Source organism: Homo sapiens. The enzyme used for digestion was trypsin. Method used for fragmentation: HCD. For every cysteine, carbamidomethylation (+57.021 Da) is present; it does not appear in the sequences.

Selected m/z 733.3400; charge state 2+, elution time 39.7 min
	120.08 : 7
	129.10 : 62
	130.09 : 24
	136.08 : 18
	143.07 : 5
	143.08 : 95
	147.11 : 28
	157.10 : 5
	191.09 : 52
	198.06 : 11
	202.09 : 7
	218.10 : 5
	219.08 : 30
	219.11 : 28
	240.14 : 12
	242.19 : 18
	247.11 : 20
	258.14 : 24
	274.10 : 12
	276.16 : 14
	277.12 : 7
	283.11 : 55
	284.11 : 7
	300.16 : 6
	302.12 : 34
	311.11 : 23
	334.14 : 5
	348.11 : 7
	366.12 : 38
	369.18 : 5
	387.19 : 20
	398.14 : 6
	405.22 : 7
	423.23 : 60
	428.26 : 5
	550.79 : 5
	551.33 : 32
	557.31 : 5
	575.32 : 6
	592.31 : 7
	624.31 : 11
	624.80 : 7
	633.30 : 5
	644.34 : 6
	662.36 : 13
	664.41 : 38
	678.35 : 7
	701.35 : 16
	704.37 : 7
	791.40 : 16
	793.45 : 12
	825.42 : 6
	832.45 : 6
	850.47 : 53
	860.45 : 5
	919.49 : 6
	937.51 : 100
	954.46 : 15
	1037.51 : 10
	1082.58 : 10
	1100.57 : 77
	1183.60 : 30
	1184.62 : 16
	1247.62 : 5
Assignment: SMM[+15.9949]YSGELKFEK
Probability correct: 0.99
PTMs: oxidation on M3 | Elemental formula: C64H100N14O21S2 | Bonds covered: 10 of 11 | Source protein: Inosine-5'-monophosphate dehydrogenase 1 (IMPDH1, P20839) | Position in protein: 481-492 | Organism: Homo sapiens | Measured neutral mass: 1464.665 Da
Peaks accounted for:
mz,ion
147.11,y(1)
276.16,y(2)
423.23,y(3)
551.33,y(4)
664.41,y(5)
793.45,y(6)
850.47,y(7)
937.51,y(8)
1100.57,y(9)
550.79,y(9)++
1247.62,y(10)
624.31,y(10)++
219.08,b(2)
366.12,b(3)
129.10,y(1)-H2O
130.09,y(1)-NH3
258.14,y(2)-H2O
405.22,y(3)-H2O
832.45,y(7)-H2O
919.49,y(8)-H2O
1183.60,y(10)-CH4SO
592.31,y(10)-CH4SO++
302.12,b(3)-CH4SO
348.11,b(3)-H2O
191.09,a(2)
701.35,prec-CH4SO++
242.19,int(LK)
274.10,int(SGE)
277.12,int(FE)
283.11,int(M[+15.9949]Y-CO)
300.16,int(GEL)
311.11,int(M[+15.9949]Y)
387.19,int(SGEL)
398.14,int(M[+15.9949]YS)
428.26,int(GELK)
120.08,immonium F
136.08,immonium Y